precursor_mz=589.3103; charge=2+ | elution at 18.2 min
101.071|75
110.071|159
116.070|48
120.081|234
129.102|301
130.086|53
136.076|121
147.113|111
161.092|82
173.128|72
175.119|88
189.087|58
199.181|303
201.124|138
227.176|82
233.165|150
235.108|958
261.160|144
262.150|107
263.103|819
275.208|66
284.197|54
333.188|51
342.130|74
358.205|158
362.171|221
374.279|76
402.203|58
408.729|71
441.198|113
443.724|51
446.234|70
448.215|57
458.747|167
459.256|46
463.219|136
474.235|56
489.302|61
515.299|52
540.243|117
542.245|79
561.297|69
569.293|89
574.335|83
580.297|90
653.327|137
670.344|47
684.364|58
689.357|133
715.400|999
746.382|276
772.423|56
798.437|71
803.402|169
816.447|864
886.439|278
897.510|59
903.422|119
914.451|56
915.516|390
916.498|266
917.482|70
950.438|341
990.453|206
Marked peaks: 147.113 -> y1, 275.208 -> y2, 374.279 -> y3, 489.302 -> y4, 715.400 -> y6, 358.205 -> y6++, 816.447 -> y7, 408.729 -> y7++, 915.516 -> y8, 263.103 -> b2, 362.171 -> b3, 463.219 -> b4, 129.102 -> y1-H2O, 130.086 -> y1-NH3, 798.437 -> y7-H2O, 897.510 -> y8-H2O, 235.108 -> a2, 173.128 -> internal-VT-CO, 201.124 -> internal-VT, 342.130 -> internal-PED, 441.198 -> internal-PEDV, 569.293 -> internal-PEDVK, 120.081 -> Imm-F
Rank 1: DFVTPEDVKK
Match confidence: high
Not ruled out: none found
Modified residues: none
Precursor error: +2.9 ppm
Explained intensity: 56%
Bond coverage: 7 of 9
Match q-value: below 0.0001
Taxon: Cellulophaga lytica
Precursor neutral mass: 1176.606 Da
Likely also present: IIGM[Oxidation]GGALDSAR, charge 2, m/z 588.81; its peaks: 175.119 -> y1, 227.176 -> b2, 284.197 -> b3, 333.188 -> y3, 448.215 -> y4, 561.297 -> y5, 689.357 -> y7, 746.382 -> y8, 950.438 -> y10

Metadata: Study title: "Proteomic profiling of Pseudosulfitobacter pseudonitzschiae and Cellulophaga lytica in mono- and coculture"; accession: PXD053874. The study covers Cellulophaga lytica and Pseudosulfitobacter pseudonitzschiae. The sample: material: cells from agar colonies; medium: RMAR agar (1.2% agar). Protease: trypsin. Mass spectrometer: Orbitrap Exploris 480. Fragmentation method: HCD.